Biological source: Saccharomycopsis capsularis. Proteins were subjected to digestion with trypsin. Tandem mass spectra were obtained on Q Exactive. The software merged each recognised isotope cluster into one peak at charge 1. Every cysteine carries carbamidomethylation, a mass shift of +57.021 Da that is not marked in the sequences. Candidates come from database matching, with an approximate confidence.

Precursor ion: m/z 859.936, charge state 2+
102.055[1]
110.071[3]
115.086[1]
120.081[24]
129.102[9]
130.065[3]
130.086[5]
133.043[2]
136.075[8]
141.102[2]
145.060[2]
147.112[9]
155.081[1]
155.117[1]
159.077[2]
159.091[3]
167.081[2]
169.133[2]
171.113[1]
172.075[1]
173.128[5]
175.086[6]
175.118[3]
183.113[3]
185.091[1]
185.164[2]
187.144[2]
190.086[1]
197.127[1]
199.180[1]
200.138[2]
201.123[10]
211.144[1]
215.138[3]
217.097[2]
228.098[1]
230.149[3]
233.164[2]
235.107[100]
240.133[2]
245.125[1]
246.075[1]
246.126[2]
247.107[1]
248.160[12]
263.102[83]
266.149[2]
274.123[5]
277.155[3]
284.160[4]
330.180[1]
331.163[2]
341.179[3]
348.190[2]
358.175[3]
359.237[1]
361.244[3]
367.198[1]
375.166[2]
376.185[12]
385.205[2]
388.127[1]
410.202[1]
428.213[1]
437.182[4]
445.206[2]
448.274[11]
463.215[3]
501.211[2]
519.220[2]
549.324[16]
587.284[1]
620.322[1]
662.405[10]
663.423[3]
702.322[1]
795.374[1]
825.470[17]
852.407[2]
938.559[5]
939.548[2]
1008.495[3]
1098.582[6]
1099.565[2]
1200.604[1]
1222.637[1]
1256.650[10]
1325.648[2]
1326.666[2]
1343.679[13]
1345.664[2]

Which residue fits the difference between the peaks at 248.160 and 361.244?
A difference of 113.084 is observed; it matches leucine or isoleucine (L/I), residue mass 113.084.

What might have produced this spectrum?
DFLSGTCLYLTSLTK
Confidence: 99%

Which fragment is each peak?
120.081 → imm. F
129.102 → y1-H2O
130.086 → y1-NH3
133.043 → imm. C(cam)
136.075 → imm. Y
145.060 → int(SG)
147.112 → y1
159.077 → int(GT)
173.128 → int(LS-CO)
183.113 → int(LS-H2O)
187.144 → int(LT-CO)
197.127 → int(LT-H2O)
201.123 → int(LS)
215.138 → int(LT)
230.149 → y2-H2O
235.107 → a2
246.126 → int(CL-CO)
248.160 → y2
263.102 → b2
274.123 → int(CL)
277.155 → int(LY)
348.190 → a3
358.175 → b3-H2O
361.244 → y3
375.166 → int(TCL)
376.185 → b3
437.182 → int(CLY)
445.206 → b4-H2O
448.274 → y4
463.215 → b4
549.324 → y5
620.322 → y11-NH3++
662.405 → y6
825.470 → y7
938.559 → y8
1098.582 → y9
1256.650 → y11
1326.666 → y12-NH3
1343.679 → y12

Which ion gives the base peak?
The m/z 235.107 peak is a2, meaning the first 2 residues (DF), charge 1+, minus CO.

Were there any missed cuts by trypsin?
There are none.

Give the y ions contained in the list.
y1, y2, y3, y4, y5, y6, y7, y8, y9, y11 and y12.

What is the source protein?
Mannose-1-phosphate guanyltransferase (DASC09_063360, A0AAV5QVR3, Saccharomycopsis crataegensis), residues 225 to 239.